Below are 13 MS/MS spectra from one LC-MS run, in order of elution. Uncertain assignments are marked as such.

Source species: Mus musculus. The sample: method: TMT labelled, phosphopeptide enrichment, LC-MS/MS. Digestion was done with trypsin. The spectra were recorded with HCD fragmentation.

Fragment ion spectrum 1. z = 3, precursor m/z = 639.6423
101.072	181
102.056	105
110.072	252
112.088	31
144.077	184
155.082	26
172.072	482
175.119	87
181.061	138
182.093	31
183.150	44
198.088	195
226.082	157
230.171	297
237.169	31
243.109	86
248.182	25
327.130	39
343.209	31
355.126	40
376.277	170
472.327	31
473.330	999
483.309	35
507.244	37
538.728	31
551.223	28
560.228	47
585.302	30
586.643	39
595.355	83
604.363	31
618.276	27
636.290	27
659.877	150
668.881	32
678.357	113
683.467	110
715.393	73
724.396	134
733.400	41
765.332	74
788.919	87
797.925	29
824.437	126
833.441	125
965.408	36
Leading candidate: none found

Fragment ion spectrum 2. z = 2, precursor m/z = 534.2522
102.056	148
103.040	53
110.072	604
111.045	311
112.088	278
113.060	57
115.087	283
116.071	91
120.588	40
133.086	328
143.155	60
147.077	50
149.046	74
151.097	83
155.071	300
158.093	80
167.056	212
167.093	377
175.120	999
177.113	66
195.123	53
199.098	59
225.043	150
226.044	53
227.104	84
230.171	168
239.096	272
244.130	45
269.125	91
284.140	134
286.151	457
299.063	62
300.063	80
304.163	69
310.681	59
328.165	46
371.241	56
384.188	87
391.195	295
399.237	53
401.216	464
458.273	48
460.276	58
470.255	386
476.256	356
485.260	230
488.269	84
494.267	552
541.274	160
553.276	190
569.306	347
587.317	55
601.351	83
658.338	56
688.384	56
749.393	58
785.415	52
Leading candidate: unknown

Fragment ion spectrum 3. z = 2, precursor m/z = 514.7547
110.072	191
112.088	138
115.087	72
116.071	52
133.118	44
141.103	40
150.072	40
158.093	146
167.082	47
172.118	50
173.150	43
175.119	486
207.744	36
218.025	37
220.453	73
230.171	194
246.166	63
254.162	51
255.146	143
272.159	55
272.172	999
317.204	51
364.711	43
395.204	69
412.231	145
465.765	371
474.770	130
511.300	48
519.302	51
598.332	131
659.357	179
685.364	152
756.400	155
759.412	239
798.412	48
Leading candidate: unknown

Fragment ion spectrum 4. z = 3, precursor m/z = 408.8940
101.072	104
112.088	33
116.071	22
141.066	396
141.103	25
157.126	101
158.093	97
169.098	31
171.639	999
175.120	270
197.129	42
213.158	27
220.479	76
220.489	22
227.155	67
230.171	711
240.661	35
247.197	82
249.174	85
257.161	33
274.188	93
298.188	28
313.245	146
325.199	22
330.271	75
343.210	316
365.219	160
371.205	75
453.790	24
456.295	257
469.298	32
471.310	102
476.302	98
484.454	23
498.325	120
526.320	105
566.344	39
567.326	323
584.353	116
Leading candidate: not identified

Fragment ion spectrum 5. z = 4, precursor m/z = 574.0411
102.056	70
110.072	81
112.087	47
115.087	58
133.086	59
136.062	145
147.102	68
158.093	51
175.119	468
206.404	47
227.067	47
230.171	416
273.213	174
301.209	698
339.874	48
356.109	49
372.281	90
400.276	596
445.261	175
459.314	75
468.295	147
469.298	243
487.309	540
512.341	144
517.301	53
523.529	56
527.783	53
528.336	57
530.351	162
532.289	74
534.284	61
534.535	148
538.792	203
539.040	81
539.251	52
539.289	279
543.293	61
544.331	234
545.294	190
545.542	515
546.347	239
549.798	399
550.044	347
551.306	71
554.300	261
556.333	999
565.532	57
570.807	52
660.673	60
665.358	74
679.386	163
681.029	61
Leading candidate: unknown

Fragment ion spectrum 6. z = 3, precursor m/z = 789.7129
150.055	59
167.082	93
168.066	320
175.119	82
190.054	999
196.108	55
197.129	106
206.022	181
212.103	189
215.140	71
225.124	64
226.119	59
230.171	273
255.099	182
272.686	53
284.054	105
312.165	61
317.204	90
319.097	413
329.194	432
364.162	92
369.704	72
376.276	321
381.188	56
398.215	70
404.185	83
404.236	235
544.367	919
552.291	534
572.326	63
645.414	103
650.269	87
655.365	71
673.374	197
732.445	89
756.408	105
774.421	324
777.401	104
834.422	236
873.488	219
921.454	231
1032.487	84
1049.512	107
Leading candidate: unassigned

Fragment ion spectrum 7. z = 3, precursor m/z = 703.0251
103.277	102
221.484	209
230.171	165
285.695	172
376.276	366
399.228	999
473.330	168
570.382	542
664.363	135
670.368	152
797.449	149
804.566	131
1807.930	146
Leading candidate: no peptide assigned

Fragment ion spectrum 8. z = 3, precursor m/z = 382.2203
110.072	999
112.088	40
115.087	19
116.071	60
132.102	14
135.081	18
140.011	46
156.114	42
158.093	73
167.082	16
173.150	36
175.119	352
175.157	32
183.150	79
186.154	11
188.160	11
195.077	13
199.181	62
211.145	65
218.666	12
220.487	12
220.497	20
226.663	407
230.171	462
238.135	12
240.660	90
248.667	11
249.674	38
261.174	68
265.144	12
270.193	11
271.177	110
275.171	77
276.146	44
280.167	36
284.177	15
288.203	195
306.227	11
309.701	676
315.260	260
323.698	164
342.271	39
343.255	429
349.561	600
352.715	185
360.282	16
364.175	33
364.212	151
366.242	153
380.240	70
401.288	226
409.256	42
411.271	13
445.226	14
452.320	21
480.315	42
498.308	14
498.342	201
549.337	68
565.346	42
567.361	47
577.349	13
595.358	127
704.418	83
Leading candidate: [+229.1629]-IHS[+79.9663]PIIR
Probability correct: 0.95
Fragment annotation:
110.072	999	imm H
112.088	40	imm R-NH3
115.087	19	?
116.071	60	?
132.102	14	?
135.081	18	?
140.011	46	?
156.114	42	?
158.093	73	y1-NH3
167.082	16	?
173.150	36	?
175.119	352	y1
175.157	32	?
183.150	79	internal-PI-CO
186.154	11	?
188.160	11	?
195.077	13	?
199.181	62	?
211.145	65	internal-PI
218.666	12	?
220.487	12	?
220.497	20	?
226.663	407	?
230.171	462	intact tag
238.135	12	?
240.660	90	b2^2+
248.667	11	?
249.674	38	y4^2+
261.174	68	?
265.144	12	?
270.193	11	y2-H2O
271.177	110	y2-NH3
275.171	77	b3-H3PO4^2+
276.146	44	?
280.167	36	?
284.177	15	?
288.203	195	y2
306.227	11	?
309.701	676	?
315.260	260	a1
323.698	164	b4-H3PO4^2+
342.271	39	?
343.255	429	b1
349.561	600	prec-H3PO4^3+
352.715	185	y6-H3PO4^2+
360.282	16	?
364.175	33	?
364.212	151	?
366.242	153	?
380.240	70	b5-H3PO4^2+
401.288	226	y3
409.256	42	?
411.271	13	?
445.226	14	?
452.320	21	a2
480.315	42	b2
498.308	14	?
498.342	201	y4
549.337	68	b3-H3PO4
565.346	42	?
567.361	47	y5-H3PO4
577.349	13	?
595.358	127	?
704.418	83	y6-H3PO4

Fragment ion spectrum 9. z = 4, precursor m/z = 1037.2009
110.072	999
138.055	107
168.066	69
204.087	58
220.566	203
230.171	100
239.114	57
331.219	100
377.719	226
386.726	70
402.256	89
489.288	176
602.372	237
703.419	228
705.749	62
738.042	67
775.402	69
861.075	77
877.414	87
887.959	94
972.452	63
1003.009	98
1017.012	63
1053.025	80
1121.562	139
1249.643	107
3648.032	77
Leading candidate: none found

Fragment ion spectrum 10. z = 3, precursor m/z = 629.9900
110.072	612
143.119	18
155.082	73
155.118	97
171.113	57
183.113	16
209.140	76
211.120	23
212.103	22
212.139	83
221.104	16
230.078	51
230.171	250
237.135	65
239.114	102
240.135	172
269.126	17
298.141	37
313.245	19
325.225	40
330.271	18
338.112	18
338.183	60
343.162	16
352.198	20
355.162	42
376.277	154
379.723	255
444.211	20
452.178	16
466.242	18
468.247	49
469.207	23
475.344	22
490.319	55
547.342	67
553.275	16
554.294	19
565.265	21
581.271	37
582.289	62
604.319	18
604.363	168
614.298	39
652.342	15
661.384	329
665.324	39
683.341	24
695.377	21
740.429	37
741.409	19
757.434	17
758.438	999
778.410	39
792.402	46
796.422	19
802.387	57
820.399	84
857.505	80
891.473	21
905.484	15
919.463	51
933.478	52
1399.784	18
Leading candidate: no confident match

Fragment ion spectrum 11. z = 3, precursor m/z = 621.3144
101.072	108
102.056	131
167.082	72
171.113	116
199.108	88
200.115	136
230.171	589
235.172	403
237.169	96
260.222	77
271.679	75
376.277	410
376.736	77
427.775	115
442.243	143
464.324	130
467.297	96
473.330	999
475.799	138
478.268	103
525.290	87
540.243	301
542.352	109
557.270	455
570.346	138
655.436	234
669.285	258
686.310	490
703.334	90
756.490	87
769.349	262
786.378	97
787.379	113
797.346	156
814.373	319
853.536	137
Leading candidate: no confident match

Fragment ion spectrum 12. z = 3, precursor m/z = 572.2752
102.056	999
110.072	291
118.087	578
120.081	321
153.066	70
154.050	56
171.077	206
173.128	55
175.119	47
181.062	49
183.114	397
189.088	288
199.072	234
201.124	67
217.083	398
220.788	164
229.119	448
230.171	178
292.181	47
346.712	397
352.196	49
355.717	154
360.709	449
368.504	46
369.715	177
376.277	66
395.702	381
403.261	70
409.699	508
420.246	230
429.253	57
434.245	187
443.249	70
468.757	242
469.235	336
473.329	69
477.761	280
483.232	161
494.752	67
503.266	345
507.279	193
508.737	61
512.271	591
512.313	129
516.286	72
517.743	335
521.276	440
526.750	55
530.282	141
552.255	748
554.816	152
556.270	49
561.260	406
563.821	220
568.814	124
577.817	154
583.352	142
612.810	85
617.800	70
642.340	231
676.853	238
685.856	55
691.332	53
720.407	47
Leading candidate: [+229.1629]-RGS[+79.9663]AHFSSLESEV
Probability correct: 0.99
Fragment annotation:
102.056	999	imm E
110.072	291	imm H
118.087	578	y1
120.081	321	imm F
153.066	70	?
154.050	56	?
171.077	206	?
173.128	55	?
175.119	47	?
181.062	49	?
183.114	397	?
189.088	288	?
199.072	234	?
201.124	67	?
217.083	398	?
220.788	164	?
229.119	448	y2-H2O
230.171	178	intact tag
292.181	47	b4-H3PO4^2+
346.712	397	?
352.196	49	?
355.717	154	?
360.709	449	b5-H3PO4^2+
368.504	46	?
369.715	177	?
376.277	66	?
395.702	381	?
403.261	70	?
409.699	508	b5^2+
420.246	230	?
429.253	57	?
434.245	187	b6-H3PO4^2+
443.249	70	?
468.757	242	?
469.235	336	?
473.329	69	?
477.761	280	b7-H3PO4^2+
483.232	161	b6^2+
494.752	67	?
503.266	345	?
507.279	193	?
508.737	61	y9-H2O^2+
512.271	591	?
512.313	129	b3-H3PO4
516.286	72	?
517.743	335	y9^2+
521.276	440	b8-H3PO4^2+
526.750	55	b7^2+
530.282	141	?
552.255	748	?
554.816	152	?
556.270	49	?
561.260	406	b8-H2O^2+
563.821	220	?
568.814	124	?
577.817	154	b9-H3PO4^2+
583.352	142	b4-H3PO4
612.810	85	?
617.800	70	b9-H2O^2+
642.340	231	b10-H3PO4^2+
676.853	238	?
685.856	55	b11-H3PO4^2+
691.332	53	b10^2+
720.407	47	b5-H3PO4

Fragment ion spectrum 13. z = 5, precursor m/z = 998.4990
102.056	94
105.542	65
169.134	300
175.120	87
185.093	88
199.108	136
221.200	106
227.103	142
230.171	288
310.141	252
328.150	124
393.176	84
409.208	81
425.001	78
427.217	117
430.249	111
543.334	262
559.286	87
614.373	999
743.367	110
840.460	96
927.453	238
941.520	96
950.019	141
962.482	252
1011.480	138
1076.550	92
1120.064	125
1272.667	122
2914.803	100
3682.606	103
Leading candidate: no peptide assigned